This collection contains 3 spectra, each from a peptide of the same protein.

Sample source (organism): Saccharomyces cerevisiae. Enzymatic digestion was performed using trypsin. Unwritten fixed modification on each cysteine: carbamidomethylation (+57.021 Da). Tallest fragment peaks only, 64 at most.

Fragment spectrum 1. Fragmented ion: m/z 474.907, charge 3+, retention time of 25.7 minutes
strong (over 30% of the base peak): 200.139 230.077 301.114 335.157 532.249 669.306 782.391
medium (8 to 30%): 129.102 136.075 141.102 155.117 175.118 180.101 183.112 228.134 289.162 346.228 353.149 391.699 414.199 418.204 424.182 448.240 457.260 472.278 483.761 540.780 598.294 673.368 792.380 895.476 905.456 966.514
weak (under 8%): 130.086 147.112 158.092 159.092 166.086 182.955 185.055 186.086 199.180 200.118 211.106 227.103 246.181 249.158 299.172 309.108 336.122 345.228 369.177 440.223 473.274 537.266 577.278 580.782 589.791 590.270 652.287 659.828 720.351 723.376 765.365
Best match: NIDNALLHNENR, probability 99%
Ions assigned: [(158.09, "y1-NH3"), (175.12, "y1"), (186.09, "int NA"), (200.14, "a2"), (211.11, "b2-NH3"), (228.13, "b2"), (230.08, "int DN"), (289.16, "y2"), (299.17, "int NAL"), (301.11, "int DNA"), (335.16, "y5²⁺"), (391.70, "y6²⁺"), (414.20, "int IDNA"), (418.20, "y3"), (448.24, "y7²⁺"), (483.76, "y8²⁺"), (532.25, "y4"), (540.78, "y9²⁺"), (598.29, "y10²⁺"), (652.29, "y5-NH3"), (669.31, "y5"), (765.37, "y6-NH3"), (782.39, "y6"), (895.48, "y7"), (966.51, "y8")]

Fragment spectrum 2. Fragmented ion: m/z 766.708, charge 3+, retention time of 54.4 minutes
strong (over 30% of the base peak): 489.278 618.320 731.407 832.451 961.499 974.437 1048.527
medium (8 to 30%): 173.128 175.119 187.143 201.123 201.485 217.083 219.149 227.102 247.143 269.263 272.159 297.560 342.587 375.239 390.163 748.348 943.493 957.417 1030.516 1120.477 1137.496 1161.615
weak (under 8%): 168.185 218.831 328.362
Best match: VFLNNCPEYLSETIENSLR, probability 99%
Ions assigned: [(173.13, "int LS-CO"), (175.12, "y1"), (201.12, "int LS"), (217.08, "int SE"), (219.15, "a2"), (227.10, "int PE"), (247.14, "b2"), (375.24, "y3"), (390.16, "int PEY"), (489.28, "y4"), (618.32, "y5"), (731.41, "y6"), (748.35, "b6"), (832.45, "y7"), (943.49, "y8-H2O"), (957.42, "b8-NH3"), (961.50, "y8"), (974.44, "b8"), (1030.52, "y9-H2O"), (1048.53, "y9"), (1120.48, "b9-NH3"), (1137.50, "b9"), (1161.62, "y10")]

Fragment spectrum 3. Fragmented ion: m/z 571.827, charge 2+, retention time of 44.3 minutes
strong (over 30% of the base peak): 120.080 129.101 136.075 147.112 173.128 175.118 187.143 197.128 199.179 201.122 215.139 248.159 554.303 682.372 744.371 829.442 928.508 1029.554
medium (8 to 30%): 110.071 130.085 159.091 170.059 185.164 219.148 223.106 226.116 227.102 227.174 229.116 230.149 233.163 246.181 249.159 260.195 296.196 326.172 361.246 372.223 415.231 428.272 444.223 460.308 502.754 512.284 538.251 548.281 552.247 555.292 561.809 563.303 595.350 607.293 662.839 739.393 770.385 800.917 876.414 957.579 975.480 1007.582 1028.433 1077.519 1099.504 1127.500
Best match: ITVFSTSFIK, probability 99%
Ions assigned: [(120.08, "imm F"), (129.10, "y1-H2O"), (130.09, "y1-NH3"), (147.11, "y1"), (187.14, "a2"), (197.13, "b2-H2O"), (215.14, "b2"), (260.20, "y2"), (296.20, "b3-H2O"), (682.37, "y6"), (829.44, "y7"), (928.51, "y8"), (1029.55, "y9")]

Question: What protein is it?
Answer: AP-1 accessory protein LAA1 (LAA1, P39526).